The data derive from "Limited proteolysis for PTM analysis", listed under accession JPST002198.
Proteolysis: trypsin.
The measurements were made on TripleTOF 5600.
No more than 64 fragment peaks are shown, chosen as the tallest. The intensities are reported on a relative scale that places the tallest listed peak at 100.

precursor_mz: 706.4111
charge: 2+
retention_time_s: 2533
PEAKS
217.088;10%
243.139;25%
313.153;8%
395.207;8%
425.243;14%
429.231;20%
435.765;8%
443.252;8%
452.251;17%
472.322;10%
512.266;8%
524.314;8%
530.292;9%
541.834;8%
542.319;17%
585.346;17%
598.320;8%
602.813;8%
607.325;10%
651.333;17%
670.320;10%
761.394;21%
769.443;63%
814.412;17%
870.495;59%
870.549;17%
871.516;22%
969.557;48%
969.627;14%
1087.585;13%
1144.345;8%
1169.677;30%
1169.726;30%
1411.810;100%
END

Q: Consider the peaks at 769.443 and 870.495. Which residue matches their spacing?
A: The difference is 101.052, which corresponds to threonine (T), residue mass 101.048.

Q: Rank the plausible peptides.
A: IESLVTPAELALR, probability 99%

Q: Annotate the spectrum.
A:
- 472.32: y4+
- 769.44: y7+
- 870.50: y8+
- 969.56: y9+
- 541.83: y10++
- 1169.68: y11+
- 585.35: y11++
- 243.14: b2+
- 443.25: b4+
- 542.32: b5+
- 425.24: b4-H2O+
- 524.31: b5-H2O+
- 1411.81: precursor+
- 429.23: ESLV internal